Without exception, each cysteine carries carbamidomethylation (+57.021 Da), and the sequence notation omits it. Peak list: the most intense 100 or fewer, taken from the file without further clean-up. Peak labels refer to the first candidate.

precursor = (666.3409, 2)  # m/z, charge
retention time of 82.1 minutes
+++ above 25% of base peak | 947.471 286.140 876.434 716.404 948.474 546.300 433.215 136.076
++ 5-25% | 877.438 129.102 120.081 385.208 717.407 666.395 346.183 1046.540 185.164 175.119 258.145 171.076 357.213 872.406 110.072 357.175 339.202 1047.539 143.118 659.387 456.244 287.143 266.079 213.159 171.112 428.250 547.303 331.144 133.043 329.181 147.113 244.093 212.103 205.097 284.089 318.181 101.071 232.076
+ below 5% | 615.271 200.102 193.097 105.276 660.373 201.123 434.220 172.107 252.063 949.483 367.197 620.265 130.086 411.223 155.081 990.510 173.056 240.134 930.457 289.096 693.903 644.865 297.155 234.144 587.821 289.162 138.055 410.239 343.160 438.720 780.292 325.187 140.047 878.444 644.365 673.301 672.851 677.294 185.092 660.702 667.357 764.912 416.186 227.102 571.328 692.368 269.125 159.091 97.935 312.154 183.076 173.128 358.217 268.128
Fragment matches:
133.04	immonium C(cam)
143.12	int VA-CO
171.11	int VA
173.06	b2
173.13	int LS-CO
175.12	y1
185.16	int LV-CO
201.12	int LS
213.16	int LV
232.08	int AC
258.15	a3
268.13	b3-H2O
286.14	b3
287.14	b3 13C
289.10	int ACG
289.16	y2
331.14	int VAC
346.18	y3
357.21	a4
358.22	a4 13C
367.20	b4-H2O
385.21	b4
416.19	y4-NH3
428.25	a5
433.22	y4
434.22	y4 13C
438.72	y8++
456.24	b5
546.30	y5
547.30	y5 13C
659.39	y6
673.30	b7
716.40	y7
717.41	y7 13C
876.43	y8
877.44	y8 13C
878.44	y8 13C2
947.47	y9
948.47	y9 13C
949.48	y9 13C2
1046.54	y10
1047.54	y10 13C
Likeliest peptide: GDLVACGILSGNR
ID confidence: confident, 99%
Modifications: only the fixed ones
Formula: C54H94N18O19S
Calculated mass: 1330.6663 Da
Explained intensity: 67%
Cleavages seen: 11 of 12
From protein: Cytoplasmic aconitate hydratase (NEMVEDRAFT_v1g93721, A7RU37)
Position in protein: 497-509
Taxon: Nematostella vectensis
Measured neutral mass: 1330.667 Da
Order not shown by the fragments: G1-D2

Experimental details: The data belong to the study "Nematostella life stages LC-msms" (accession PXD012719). The sample was prepared from Nematostella vectensis. Digestion of the proteins employed trypsin. Acquisition details: instrument Q Exactive, fragmentation HCD.